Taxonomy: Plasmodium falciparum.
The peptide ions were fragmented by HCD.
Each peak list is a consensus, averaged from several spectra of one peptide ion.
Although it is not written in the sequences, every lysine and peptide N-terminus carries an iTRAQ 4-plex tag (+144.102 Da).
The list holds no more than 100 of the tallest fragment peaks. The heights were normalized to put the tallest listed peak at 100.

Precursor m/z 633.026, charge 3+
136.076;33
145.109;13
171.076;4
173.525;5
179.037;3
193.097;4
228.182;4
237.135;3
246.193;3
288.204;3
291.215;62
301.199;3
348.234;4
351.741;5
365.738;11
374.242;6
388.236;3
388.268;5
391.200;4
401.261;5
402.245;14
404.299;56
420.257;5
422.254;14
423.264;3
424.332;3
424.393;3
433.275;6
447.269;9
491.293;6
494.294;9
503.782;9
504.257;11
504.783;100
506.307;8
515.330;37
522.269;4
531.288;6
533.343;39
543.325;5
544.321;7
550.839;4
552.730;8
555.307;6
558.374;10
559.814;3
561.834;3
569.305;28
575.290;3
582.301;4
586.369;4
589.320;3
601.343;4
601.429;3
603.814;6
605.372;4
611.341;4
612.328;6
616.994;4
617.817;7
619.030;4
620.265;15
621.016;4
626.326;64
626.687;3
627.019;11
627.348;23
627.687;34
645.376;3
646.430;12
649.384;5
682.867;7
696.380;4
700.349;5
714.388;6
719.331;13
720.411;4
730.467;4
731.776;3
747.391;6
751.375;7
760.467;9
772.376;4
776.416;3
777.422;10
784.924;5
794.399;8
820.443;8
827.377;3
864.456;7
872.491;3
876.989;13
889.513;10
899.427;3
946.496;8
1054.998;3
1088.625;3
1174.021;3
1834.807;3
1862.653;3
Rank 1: IAKEYDENIELK
Confidence in the match: 0.99
Other possibilities: none in contention
Mods: only the fixed ones
Calculated mass: 1896.0570 Da
Explained intensity: 61%
What each peak is: [(136.076, "immonium Y"), (145.109, "intact tag"), (291.215, "y(1)"), (365.738, "b(4)^2+"), (402.245, "internal-KE"), (404.299, "y(2)"), (447.269, "b(5)^2+"), (504.783, "b(6)^2+"), (515.330, "y(3)-H2O"), (533.343, "y(3)"), (569.305, "b(7)^2+"), (601.429, "b(3)"), (617.817, "b(8)-NH3^2+"), (626.326, "b(8)^2+"), (627.019, "parent-H2O^3+"), (627.348, "parent-NH3^3+"), (627.687, "parent-NH3^3+ isotope"), (646.430, "y(4)"), (682.867, "b(9)^2+"), (730.467, "b(4)"), (747.391, "b(10)^2+"), (760.467, "y(5)"), (776.416, "y(10)-NH3^2+"), (784.924, "y(10)^2+"), (820.443, "y(11)^2+"), (872.491, "y(6)-NH3"), (889.513, "y(6)")]